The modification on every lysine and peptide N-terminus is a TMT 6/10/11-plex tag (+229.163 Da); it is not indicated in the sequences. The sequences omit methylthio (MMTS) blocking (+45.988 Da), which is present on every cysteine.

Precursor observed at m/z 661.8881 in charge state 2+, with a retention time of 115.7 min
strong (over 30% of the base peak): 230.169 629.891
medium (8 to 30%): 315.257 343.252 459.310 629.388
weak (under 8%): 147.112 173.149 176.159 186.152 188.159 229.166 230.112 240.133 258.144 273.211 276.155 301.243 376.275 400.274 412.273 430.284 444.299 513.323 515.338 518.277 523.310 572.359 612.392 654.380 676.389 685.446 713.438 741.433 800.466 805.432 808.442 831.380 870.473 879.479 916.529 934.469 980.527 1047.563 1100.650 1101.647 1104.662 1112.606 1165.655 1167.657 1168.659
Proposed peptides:
1) ITAGLDM[+15.9949]K: 99%
Precursor mass error: -4.9 ppm; Explained intensity: 69%; Bond coverage: 7 of 7; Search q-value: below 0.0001; Observed mass: 1321.762 Da
Annotated peaks: y1+ (376.275), y2+ (523.310), y5+ (808.442), y6+ (879.479), y7+ (980.527), b1+ (343.252), b2+ (444.299), b3+ (515.338), b4+ (572.359), b5+ (685.446), b6+ (800.466), y2-CH4SO+ (459.310), y7-CH4SO+ (916.529), a1+ (315.257), prec-CH4SO++ (629.891), intact tag (230.169)

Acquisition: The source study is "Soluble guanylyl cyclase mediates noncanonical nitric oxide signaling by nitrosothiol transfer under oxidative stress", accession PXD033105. Organisms in this study: Mus musculus and Rattus norvegicus. The digesting enzyme was trypsin. Acquisition was done on Q Exactive HF.